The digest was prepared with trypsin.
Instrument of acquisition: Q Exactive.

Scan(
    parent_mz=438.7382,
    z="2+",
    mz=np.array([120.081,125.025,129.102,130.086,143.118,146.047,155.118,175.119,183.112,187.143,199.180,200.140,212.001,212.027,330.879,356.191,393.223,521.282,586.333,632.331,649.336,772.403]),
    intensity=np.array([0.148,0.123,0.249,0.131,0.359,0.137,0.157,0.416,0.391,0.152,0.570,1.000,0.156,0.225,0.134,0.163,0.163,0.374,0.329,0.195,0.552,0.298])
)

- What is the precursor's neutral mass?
  Applying (m/z − 1.00728) × 2 yields 875.462 Da.

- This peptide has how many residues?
  Residue count: 7.

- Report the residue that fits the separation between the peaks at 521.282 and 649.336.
  The step is 128.054; glutamine (Q) has residue mass 128.059 and matches it.

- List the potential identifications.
  NLQQFAR, 95%

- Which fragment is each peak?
  175.119 = y1 +R, 393.223 = y3 +FA, 521.282 = y4 +Q, 649.336 = y5 +Q, 356.191 = b3 +NLQ, 200.140 = a2, 120.081 = F immonium

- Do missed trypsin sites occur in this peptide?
  The peptide contains none.

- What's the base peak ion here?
  m/z 200.140 represents a2, namely the first 2 residues (NL), charge 1+, minus CO.